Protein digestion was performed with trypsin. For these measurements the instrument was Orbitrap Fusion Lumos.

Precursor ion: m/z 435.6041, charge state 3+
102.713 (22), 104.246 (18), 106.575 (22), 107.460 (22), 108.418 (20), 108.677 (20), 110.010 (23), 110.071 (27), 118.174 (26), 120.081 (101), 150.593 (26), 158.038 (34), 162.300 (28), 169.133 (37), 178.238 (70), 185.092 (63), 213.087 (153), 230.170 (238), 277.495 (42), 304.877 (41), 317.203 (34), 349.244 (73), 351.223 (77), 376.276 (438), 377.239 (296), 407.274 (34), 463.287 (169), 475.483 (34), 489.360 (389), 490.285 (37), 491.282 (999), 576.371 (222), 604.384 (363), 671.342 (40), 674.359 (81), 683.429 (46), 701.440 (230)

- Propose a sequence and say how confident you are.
  [TMT6plex]-FNIPDLK[TMT6plex], probability 0.99

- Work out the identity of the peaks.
  - 376.276: y1
- 489.360: y2
- 604.384: y3
- 701.440: y4
- 351.223: y4^2
- 377.239: b1
- 491.282: b2
- 683.429: y4-H2O
- 349.244: a1
- 463.287: a2
- 576.371: a3
- 185.092: internal-PD-CO
- 213.087: internal-PD
- 120.081: immonium F
- 230.170: intact tag

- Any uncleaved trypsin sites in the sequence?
  Zero.